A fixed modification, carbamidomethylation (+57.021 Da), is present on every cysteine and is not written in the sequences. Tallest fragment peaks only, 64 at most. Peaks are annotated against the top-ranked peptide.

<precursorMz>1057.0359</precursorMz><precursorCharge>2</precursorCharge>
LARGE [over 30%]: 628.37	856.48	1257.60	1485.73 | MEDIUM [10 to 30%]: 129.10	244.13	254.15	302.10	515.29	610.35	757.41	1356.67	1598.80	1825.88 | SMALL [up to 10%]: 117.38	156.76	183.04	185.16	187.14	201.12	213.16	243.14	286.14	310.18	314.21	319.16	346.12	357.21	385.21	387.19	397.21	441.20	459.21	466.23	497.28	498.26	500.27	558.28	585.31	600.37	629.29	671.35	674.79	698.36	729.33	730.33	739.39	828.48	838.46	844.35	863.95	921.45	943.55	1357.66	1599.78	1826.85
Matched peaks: 1257.60 = y11, 856.48 = b8, 628.37 = b6, 1485.73 = y13, 757.41 = b7, 1356.67 = y12, 129.10 = y1-H2O, 1598.80 = y14, 610.35 = b6-H2O, 244.13 = y2-H2O, 254.15 = b3-H2O, 515.29 = b5, 387.19 = b4, 629.29 = y5, 466.23 = y4, 838.46 = b8-H2O, 357.21 = int. LDK, 730.33 = y6, 319.16 = y3, 739.39 = b7-H2O, 863.95 = y15(2+), 286.14 = int. PST, 498.26 = b5-NH3, 921.45 = y16(2+), 243.14 = int. IE, 828.48 = a8, 497.28 = b5-H2O, 385.21 = int. VPST
Proposed sequence: GTLDKIEVPSTLETYFGDK - 0.99
Formula: C95H149N21O33 | Monoisotopic mass: 2112.0627 Da | Precursor error: -2.6 ppm | Backbone bonds with an ion: 10 of 18 | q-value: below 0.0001 | Protein match: 2,3,4,5-tetrahydropyridine-2,6-dicarboxylate N-acetyltransferase (dapH, A0A3Q8CT70) | Protein positions: 28-46 | Measured neutral mass: 2112.057 Da | Order not fixed by the main ion series: G1-L3, P9-E13, G17-K19

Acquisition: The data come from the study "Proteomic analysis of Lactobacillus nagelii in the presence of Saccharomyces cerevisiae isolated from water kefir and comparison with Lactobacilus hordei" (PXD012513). Sample details: organism: Liquorilactobacillus hordei; strain: TMW 1.1822; material: whole culture cells; treatment: none (single culture); time: 10 hour; medium: water kefir medium. The peptides result from digestion with trypsin. Recorded with HCD fragmentation (instrument: Q Exactive HF).